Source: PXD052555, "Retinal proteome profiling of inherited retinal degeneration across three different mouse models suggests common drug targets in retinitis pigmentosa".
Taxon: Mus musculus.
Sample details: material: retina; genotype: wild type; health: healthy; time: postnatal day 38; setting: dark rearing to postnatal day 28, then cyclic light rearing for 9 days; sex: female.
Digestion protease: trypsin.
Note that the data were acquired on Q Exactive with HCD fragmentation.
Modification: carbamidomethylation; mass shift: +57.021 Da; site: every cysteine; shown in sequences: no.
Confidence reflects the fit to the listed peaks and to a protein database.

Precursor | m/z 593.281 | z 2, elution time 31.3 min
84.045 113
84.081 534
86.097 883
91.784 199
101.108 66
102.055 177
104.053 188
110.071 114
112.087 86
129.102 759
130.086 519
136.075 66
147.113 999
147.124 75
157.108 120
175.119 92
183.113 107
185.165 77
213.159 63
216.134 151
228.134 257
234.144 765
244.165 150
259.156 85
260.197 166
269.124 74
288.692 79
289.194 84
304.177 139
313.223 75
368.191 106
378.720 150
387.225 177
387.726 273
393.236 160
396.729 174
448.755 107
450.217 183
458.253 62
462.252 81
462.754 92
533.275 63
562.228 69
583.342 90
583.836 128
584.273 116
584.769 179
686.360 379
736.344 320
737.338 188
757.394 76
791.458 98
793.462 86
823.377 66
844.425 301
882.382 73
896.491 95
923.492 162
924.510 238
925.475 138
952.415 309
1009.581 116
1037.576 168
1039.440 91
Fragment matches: 147.11 y1; 234.14 y2; 450.22 y4; 882.38 y8; 304.18 b2; 458.25 b4; 736.34 b6; 823.38 b7; 952.42 b8; 1039.44 b9; 129.10 y1-H2O; 130.09 y1-NH3; 216.13 y2-H2O; 584.27 precursor-H2O^2; 584.77 precursor-NH3^2; 84.05 Imm-E-H2O; 84.08 Imm-K-NH3; 101.11 Imm-K; 102.06 Imm-E; 112.09 Imm-R-NH3; 136.08 Imm-Y
Candidate sequences:
1. RFPGYDSESK: confident, 99%
Modifications: none | Molecular formula: C52H76N14O18 | Bonds covered: 6 of 9 | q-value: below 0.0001 | Protein match: Large ribosomal subunit protein uL18 (Rpl5, P47962) | Protein positions: 179-188 | Order taken from the database: R1-F2, P3-G4, Y5-D6
Apparently also in the isolation window: AGVISAPQSQAR (2+), giving 175.12 y1; 228.13 b3; 686.36 y6; 757.39 y7; 844.43 y8